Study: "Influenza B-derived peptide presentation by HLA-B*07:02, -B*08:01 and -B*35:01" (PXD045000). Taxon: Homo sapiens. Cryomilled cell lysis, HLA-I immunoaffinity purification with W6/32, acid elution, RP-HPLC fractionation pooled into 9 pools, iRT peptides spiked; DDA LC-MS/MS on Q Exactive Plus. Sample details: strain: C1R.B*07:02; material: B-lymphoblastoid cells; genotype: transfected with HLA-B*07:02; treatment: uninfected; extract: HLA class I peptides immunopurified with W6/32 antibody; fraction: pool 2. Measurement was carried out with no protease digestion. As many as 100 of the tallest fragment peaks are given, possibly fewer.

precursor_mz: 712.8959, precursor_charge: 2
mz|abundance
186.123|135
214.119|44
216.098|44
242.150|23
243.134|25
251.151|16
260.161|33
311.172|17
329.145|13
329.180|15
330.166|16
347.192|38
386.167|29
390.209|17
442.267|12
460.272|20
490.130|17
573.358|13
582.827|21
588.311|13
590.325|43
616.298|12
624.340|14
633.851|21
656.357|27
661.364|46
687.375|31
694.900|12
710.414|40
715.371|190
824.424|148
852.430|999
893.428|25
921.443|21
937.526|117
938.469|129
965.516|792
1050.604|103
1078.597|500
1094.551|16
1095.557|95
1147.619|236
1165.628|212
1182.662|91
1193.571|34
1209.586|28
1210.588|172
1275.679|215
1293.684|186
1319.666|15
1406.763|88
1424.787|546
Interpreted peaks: 216.10: int. SQ, 242.15: y2-H2O, 243.13: y2-NH3, 251.15: int. HI, 260.16: y2, 329.18: y3-H2O, 330.17: y3-NH3, 347.19: y3, 442.27: y4-H2O, 460.27: y4, 573.36: y5, 588.31: a6, 616.30: b6, 687.38: a7, 710.41: y6, 715.37: b7, 852.43: b8, 965.52: b9, 1050.60: a10, 1078.60: b10, 1147.62: b11-H2O, 1165.63: b11, 1275.68: b12-H2O, 1293.68: b12, 1424.79: prec
Proposed sequence: SPRSSTVHILSQL
How sure: high, 99%
Molecular formula: C61H105N19O20
Precursor mass error: -0.8 ppm
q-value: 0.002
Protein match: Transcription termination factor 2 (TTF2, Q9UNY4)
Location: 908-920
Residues whose order the peaks leave open: S1-T6